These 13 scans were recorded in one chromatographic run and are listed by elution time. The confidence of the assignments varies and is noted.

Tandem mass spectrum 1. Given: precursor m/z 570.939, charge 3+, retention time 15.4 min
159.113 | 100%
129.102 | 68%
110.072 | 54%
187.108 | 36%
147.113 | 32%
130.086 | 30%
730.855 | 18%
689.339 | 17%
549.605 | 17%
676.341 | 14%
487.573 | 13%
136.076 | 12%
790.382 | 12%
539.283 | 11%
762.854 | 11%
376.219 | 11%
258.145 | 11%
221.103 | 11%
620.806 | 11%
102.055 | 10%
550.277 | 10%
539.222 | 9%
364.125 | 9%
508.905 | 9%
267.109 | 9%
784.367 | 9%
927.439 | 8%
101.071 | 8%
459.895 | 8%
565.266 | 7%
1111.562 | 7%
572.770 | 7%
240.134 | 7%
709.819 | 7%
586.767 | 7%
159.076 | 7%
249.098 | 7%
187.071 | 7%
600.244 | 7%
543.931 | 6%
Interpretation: SVM(ox)HEALHNHYTQK
Match probability: 99%
Close rivals: none
Chemical formula: C73H111N23O23S | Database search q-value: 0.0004 | Residues the ladder does not order: S1-V2, A6-L7, T12-Q13
Peak assignments:
  101.071 immonium Q
  102.055 immonium E
  110.072 immonium H
  129.102 y1-H2O
  130.086 y1-NH3
  136.076 immonium Y
  147.113 y1
  159.113 a2
  187.108 b2
  249.098 int(HE-H2O)
  258.145 y2-NH3
  267.109 int(HE)
  376.219 y3
  459.895 y11^3+
  508.905 y12^3+
  539.283 y4
  549.605 precursor-CH4SO^3+
  565.266 precursor-NH3^3+
  586.767 b10^2+
  600.244 b5
  620.806 y10^2+
  676.341 y5
  689.339 y11^2+
  709.819 b12-H2O^2+
  730.855 y12-CH4SO^2+
  762.854 y12^2+
  784.367 b7
  790.382 y6
  927.439 y7
  1111.562 y9

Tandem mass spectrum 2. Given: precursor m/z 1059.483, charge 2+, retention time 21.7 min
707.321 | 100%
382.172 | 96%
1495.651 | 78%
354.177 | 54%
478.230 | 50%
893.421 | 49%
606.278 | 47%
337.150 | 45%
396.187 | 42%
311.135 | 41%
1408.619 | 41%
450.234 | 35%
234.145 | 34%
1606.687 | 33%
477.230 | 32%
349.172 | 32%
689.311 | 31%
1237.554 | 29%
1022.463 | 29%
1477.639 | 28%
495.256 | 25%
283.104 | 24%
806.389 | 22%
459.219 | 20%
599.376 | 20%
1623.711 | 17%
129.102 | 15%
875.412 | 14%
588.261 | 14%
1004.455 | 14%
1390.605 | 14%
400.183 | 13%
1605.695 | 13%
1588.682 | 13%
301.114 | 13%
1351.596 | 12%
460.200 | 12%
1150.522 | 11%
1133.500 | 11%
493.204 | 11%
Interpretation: VD(-h2o)NALQSGNSQESVTEQDSK
Match probability: 85%
Close rivals: none
Chemical formula: C84H136N26O38 | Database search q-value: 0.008 | Residues the ladder does not order: V1-N3, S19-K20
Peak assignments:
  129.102 y1-H2O
  234.145 y2
  283.104 int(D(-h2o)NA)
  311.135 b3
  349.172 y3
  354.177 a4
  382.172 b4
  396.187 int(D(-h2o)NAL)
  459.219 y4-H2O
  460.200 y4-NH3
  477.230 y4
  478.230 b5-NH3
  495.256 b5
  588.261 y5-H2O
  606.278 y5
  689.311 y6-H2O
  707.321 y6
  806.389 y7
  875.412 y8-H2O
  893.421 y8
  1004.455 y9-H2O
  1022.463 y9
  1133.500 y10-NH3
  1150.522 y10
  1237.554 y11
  1351.596 y12
  1390.605 y13-H2O
  1408.619 y13
  1477.639 y14-H2O
  1495.651 y14
  1605.695 y15-H2O
  1606.687 y15-NH3
  1623.711 y15

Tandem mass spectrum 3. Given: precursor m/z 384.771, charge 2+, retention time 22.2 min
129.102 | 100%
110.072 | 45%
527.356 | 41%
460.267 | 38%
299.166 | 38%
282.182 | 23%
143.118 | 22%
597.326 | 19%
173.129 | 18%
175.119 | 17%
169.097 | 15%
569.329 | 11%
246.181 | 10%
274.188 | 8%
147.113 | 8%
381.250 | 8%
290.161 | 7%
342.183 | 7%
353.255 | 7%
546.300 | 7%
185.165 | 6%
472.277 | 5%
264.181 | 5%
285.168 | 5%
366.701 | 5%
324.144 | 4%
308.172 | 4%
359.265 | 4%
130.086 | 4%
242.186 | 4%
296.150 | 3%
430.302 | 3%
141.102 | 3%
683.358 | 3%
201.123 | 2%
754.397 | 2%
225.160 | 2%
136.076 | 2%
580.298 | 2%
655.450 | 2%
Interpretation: LKPAIVK
Match probability: 99%
Close rivals: none
Chemical formula: C37H69N9O8 | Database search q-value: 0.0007 | Residues the ladder does not order: none
Peak assignments:
  129.102 y1-H2O
  130.086 y1-NH3
  147.113 y1
  225.160 b2-NH3
  242.186 b2
  246.181 y2
  264.181 y5^2+
  359.265 y3
  430.302 y4
  527.356 y5
  655.450 y6

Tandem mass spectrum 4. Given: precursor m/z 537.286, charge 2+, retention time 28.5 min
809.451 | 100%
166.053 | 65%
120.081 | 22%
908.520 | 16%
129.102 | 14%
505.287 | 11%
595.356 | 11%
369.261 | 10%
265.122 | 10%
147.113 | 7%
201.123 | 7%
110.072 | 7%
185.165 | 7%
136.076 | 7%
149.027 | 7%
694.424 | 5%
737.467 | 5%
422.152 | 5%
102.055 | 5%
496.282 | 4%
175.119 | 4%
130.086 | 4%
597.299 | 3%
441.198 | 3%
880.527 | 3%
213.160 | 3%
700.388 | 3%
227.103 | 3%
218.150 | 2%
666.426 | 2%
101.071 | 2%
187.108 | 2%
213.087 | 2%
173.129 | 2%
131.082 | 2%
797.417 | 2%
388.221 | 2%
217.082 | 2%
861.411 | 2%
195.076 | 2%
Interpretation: LVRPEVDVM(ox)
Match probability: 99%
Close rivals: none
Chemical formula: C46H80N12O15S | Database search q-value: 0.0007 | Residues the ladder does not order: L1-V2, P4-E5
Peak assignments:
  102.055 immonium E
  166.053 y1
  185.165 a2
  201.123 y2-CH4SO
  213.160 b2
  227.103 int(PE)
  265.122 y2
  369.261 b3
  441.198 int(PEVD)
  505.287 precursor-CH4SO^2+
  595.356 b5
  666.426 a6
  694.424 b6
  797.417 y7-CH4SO
  809.451 b7
  861.411 y7
  880.527 a8
  908.520 b8

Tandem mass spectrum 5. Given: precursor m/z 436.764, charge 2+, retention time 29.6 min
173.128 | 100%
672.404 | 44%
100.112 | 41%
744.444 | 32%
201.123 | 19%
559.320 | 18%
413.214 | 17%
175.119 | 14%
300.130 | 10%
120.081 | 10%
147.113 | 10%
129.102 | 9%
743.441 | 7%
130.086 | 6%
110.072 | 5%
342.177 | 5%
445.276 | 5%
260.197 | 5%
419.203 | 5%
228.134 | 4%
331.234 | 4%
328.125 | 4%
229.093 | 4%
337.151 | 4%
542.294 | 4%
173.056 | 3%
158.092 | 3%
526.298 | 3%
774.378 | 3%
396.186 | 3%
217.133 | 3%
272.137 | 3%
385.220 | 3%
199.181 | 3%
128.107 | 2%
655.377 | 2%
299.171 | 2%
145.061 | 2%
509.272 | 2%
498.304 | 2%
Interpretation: SLLNNAIK
Match probability: 99%
Close rivals: none
Chemical formula: C38H69N11O12 | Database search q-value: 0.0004 | Residues the ladder does not order: S1-L2
Peak assignments:
  129.102 y1-H2O
  130.086 y1-NH3
  147.113 y1
  173.128 a2
  201.123 b2
  228.134 int(LN)
  229.093 int(NN)
  260.197 y2
  299.171 int(NAI)
  300.130 int(NNA)
  331.234 y3
  342.177 int(LNN)
  413.214 int(LNNA)
  445.276 y4
  542.294 b5
  559.320 y5
  655.377 y6-NH3
  672.404 y6

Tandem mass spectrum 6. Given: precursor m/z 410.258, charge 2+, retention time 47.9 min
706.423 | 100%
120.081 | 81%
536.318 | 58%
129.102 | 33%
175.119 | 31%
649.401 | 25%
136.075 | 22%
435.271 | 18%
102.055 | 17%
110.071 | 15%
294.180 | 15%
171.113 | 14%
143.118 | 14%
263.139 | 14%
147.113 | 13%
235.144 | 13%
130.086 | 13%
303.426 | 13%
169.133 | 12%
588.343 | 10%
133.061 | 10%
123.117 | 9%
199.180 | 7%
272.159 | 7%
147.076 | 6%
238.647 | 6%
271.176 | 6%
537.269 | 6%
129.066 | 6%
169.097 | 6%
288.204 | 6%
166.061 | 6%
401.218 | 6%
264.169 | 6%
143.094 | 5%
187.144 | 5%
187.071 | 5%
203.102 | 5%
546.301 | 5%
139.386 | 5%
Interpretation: LGLTFLR
Match probability: 99%
Close rivals: none
Chemical formula: C39H66N10O9 | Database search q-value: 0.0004 | Residues the ladder does not order: none
Peak assignments:
  120.081 immonium F
  143.118 a2
  171.113 b2
  175.119 y1
  271.176 y2-NH3
  272.159 int(GLT)
  288.204 y2
  435.271 y3
  536.318 y4
  649.401 y5
  706.423 y6

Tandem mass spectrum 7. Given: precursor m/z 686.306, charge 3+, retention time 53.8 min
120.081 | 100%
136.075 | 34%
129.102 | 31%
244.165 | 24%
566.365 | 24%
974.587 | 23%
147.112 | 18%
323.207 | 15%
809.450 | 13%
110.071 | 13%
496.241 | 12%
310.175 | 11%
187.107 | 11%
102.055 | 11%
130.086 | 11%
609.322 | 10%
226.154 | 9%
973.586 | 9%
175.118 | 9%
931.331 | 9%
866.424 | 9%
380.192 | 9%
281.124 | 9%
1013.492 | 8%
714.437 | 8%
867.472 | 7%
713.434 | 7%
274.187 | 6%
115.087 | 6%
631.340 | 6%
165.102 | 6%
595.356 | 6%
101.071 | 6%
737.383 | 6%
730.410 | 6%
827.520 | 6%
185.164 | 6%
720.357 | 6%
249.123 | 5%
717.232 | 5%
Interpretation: YGFC(cam)EAADQ(deam)FHVLDEVR
Match probability: 65%
Close rivals: YGFC(cam)EAADQFHVLDEVR isolated at M+1 5%
Peak assignments (best match):
  102.055 immonium E
  110.071 immonium H
  120.081 immonium F
  136.075 immonium Y
  175.118 y1
  274.187 y2
  631.340 y5
  730.410 y6
  867.472 y7

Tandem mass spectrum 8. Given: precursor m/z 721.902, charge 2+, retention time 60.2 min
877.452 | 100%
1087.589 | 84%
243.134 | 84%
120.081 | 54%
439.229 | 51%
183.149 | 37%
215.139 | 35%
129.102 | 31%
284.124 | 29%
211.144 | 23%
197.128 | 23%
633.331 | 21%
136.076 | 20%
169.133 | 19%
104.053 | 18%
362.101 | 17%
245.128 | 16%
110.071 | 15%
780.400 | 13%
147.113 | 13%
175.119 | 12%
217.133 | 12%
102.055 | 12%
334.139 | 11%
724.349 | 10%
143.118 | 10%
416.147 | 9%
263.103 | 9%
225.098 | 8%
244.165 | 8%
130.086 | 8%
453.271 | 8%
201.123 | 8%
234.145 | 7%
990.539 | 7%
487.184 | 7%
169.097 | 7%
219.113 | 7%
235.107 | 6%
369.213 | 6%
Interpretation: IEIPLPFGGK(ac)SSR
Match probability: 85%
Close rivals: none
Chemical formula: C66H107N17O19 | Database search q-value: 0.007 | Residues the ladder does not order: I1-E2, G8-S12
Peak assignments:
  102.055 immonium E
  120.081 immonium F
  143.118 immonium K(ac)
  175.119 y1
  183.149 int(IP-CO)
  211.144 int(IP)
  215.139 a2
  217.133 int(PF-CO)
  243.134 b2
  245.128 int(PF)
  439.229 y8^2+
  453.271 b4
  633.331 y6
  780.400 y7
  877.452 y8
  990.539 y9
  1087.589 y10

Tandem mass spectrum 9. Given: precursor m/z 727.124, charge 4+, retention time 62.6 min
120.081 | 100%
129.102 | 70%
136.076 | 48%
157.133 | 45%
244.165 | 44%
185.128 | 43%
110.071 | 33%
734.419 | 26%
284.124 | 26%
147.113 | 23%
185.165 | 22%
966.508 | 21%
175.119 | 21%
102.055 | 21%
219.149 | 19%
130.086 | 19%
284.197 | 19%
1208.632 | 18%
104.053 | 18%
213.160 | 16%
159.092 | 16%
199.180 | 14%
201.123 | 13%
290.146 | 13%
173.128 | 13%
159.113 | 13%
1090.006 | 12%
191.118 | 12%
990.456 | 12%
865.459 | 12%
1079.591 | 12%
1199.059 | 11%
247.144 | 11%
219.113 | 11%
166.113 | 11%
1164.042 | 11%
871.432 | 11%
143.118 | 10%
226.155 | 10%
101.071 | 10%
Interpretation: unidentified

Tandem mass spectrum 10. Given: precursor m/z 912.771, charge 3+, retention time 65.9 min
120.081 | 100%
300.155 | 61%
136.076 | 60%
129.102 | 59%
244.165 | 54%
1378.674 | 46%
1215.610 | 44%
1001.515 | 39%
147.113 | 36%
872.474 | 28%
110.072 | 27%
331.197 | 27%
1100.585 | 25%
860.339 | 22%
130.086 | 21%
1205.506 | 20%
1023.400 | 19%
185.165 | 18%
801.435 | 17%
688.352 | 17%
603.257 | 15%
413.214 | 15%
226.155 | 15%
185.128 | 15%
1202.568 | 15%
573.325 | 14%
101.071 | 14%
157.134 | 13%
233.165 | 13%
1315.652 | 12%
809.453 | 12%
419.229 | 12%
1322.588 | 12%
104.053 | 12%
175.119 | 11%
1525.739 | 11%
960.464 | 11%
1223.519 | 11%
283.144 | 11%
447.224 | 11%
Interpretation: RMPC(cam)AEDYLSVVLNQLC(cys)VLHEK
Match probability: 35%
Close rivals: none
Peak assignments:
  101.071 immonium Q
  104.053 immonium M
  110.072 immonium H
  129.102 y1-H2O
  130.086 y1-NH3
  136.076 immonium Y
  147.113 y1
  413.214 y3
  603.257 b10-H2O^2+
  860.339 b7
  960.464 y7
  1023.400 b8
  1202.568 y9
  1205.506 b10-H2O
  1223.519 b10
  1315.652 y10
  1322.588 b11

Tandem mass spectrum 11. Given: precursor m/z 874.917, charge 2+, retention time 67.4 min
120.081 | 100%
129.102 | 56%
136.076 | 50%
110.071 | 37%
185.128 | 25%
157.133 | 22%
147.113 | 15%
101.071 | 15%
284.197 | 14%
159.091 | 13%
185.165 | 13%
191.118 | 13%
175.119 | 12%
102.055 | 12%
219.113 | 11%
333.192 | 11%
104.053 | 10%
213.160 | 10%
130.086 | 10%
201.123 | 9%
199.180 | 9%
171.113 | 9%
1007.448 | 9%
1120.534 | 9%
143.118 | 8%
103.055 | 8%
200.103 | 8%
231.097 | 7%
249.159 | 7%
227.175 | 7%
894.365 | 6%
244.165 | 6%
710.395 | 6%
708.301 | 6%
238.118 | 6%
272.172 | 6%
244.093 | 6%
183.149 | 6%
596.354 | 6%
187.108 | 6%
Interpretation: MGPTELLIE(cam)MEDWK
Match probability: 35%
Close rivals: none
Peak assignments:
  102.055 immonium E
  104.053 immonium M
  129.102 y1-H2O
  130.086 y1-NH3
  147.113 y1
  159.091 immonium W
  333.192 y2
  708.301 y5
  894.365 y6
  1007.448 y7
  1120.534 y8

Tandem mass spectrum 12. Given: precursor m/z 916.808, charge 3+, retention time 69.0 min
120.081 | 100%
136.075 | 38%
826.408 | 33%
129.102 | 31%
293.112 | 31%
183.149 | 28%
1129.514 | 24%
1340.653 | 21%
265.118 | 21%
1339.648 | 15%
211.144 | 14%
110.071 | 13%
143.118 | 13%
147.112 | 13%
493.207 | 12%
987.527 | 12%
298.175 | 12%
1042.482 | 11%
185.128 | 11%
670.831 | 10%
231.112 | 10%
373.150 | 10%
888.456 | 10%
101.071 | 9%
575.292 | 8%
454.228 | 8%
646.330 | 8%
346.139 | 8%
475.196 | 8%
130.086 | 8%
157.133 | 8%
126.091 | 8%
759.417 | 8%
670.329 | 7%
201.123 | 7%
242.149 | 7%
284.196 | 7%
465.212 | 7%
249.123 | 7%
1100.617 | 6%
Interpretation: YEVDQQIQVLM(ox)DK(ac)LVELAHQYK
Match probability: 30%
Close rivals: none
Peak assignments:
  101.071 immonium Q
  110.071 immonium H
  126.091 immonium K(ac)-NH3
  129.102 y1-H2O
  130.086 y1-NH3
  136.075 immonium Y
  143.118 immonium K(ac)
  147.112 y1
  265.118 a2
  293.112 b2
  575.292 y4
  646.330 y5
  759.417 y6
  888.456 y7
  987.527 y8
  1100.617 y9

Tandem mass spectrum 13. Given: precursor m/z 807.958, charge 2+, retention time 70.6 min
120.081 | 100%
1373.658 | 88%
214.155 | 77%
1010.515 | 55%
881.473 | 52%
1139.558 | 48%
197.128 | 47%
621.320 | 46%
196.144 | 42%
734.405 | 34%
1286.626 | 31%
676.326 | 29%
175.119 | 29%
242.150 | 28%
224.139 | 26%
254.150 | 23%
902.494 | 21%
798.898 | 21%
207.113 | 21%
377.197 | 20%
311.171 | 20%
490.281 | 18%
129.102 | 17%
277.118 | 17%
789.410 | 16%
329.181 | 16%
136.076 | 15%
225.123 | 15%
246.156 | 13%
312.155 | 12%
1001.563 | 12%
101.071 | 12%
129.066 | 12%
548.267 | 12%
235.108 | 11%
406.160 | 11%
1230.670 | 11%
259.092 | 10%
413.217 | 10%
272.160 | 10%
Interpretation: ASLLTQVLLGAGENTK
Match probability: 90%
Close rivals: none
Chemical formula: C70H123N19O24 | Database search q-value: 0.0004 | Residues the ladder does not order: A1-L3, T5-Q6, G10-A11, G12-K16
Peak assignments:
  101.071 immonium Q
  129.102 y1-H2O
  254.150 b3-H2O
  272.160 b3
  548.267 y5
  676.326 y7
  789.410 y8
  902.494 y9
  1001.563 y10
  1230.670 y12

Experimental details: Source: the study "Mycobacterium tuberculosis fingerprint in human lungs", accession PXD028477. Species listed for the study: Homo sapiens and Mycobacterium tuberculosis H37Rv. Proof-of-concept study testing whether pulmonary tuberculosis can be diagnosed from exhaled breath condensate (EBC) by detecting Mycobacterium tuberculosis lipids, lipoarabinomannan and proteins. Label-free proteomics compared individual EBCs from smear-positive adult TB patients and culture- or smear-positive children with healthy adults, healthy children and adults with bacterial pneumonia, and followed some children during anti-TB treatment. EBC lyophilised; 35 µg protein in 5% SDS, TCEP/chloroacetamide, S-Trap trypsin digestion; nanoLC C18 50 cm, 60 min gradient, Q Exactive HF-X DDA top12 HCD; Mascot search against human and M. tuberculosis H37Rv. Sample conditions: material: exhaled breath condensate; extract: total protein, trypsin digest. Peptides were produced with trypsin as the protease. The mass spectrometer was Q Exactive HF-X.